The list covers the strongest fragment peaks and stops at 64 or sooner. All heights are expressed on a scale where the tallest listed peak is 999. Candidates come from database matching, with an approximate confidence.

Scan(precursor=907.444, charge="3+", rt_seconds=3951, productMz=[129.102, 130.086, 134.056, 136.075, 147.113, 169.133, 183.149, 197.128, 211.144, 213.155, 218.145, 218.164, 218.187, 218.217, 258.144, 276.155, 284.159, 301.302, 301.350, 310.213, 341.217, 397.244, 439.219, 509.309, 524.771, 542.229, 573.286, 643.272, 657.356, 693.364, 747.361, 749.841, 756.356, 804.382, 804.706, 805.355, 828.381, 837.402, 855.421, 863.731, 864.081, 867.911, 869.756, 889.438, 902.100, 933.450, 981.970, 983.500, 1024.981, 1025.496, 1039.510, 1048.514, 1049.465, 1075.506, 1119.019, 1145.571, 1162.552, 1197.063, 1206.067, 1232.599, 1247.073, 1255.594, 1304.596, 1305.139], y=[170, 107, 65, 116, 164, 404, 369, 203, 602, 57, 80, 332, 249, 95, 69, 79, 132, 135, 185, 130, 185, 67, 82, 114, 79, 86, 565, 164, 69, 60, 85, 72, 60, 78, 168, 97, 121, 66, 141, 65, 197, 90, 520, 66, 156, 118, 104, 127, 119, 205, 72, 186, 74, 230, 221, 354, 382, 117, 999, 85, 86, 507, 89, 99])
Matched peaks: 147.113 is y1 +K, 276.155 is y2 +E, 439.219 is y3 +Y, 542.229 is y4 +C, 643.272 is y5 +T, 756.356 is y6 +I, 855.421 is y7 +V, 749.841 is y12++, 867.911 is y14++ +HV, 1024.981 is y17++ +SNL, 1075.506 is y18++ +T, 1119.019 is y19++ +S, 1162.552 is y20++ +S, 1206.067 is y21++ +S, 1255.594 is y22++ +V, 211.144 is b2 +LP, 310.213 is b3 +V, 397.244 is b4 +S, 933.450 is b17++, 1039.510 is b19++ +VI, 129.102 is y1-H2O, 130.086 is y1-NH3, 258.144 is y2-H2O, 837.402 is y7-H2O, 1197.063 is y21-H2O++, 1247.073 is y22-NH3++, 183.149 is a2, 169.133 is PV-CO internal, 197.128 is PV internal, 284.159 is PVS internal, 136.075 is Y immonium
Leading candidate: LPVSSSTSNLHVDREQDVITCYEK
Certainty: confident, 99%
Also possible: none in contention
Modified residues: none | Share of listed intensity explained: 55% | Cleavages seen: 15 of 23 | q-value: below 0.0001 | Organism: Mus musculus

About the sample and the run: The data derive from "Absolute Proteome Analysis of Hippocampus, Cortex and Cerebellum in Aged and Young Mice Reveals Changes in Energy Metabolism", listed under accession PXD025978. Species sampled: Mus musculus. The sample: strain: C57BL/10J; extract: SDS lysate, MED FASP LysC and trypsin digest. Protease: trypsin. Instrument: Q Exactive HF; fragmentation: HCD.